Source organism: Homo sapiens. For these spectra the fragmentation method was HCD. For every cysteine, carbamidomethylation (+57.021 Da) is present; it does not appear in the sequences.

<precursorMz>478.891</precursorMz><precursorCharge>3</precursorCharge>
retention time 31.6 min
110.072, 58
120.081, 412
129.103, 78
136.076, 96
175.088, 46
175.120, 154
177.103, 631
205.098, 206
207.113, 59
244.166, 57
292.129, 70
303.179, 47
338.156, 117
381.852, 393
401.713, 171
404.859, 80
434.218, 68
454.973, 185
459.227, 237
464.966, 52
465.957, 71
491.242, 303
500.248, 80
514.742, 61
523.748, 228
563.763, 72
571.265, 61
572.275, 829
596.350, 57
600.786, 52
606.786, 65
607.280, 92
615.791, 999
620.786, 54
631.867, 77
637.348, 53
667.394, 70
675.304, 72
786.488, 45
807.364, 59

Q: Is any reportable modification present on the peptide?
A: No, nothing to report.

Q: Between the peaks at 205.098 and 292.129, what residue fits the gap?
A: gap=87.031; residue=serine (S); residue mass=87.032

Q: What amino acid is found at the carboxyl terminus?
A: It is arginine (R).

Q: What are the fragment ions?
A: y1 +R = 175.12, y6 2+ = 401.71, y7 2+ +D = 459.23, y8 2+ +E = 523.75, y9 2+ +P = 572.28, y9 3+ = 381.85, y10 2+ +S = 615.79, b2 +GF = 205.10, b3 +S = 292.13, y4-NH3 = 500.25, y8-H2O 2+ = 514.74, y9-NH3 2+ = 563.76, y10-H2O 2+ = 606.79, y10-NH3 2+ = 607.28, a2 = 177.10, Imm-F = 120.08

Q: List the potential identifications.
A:
* GFSPEDREENVR (0.90)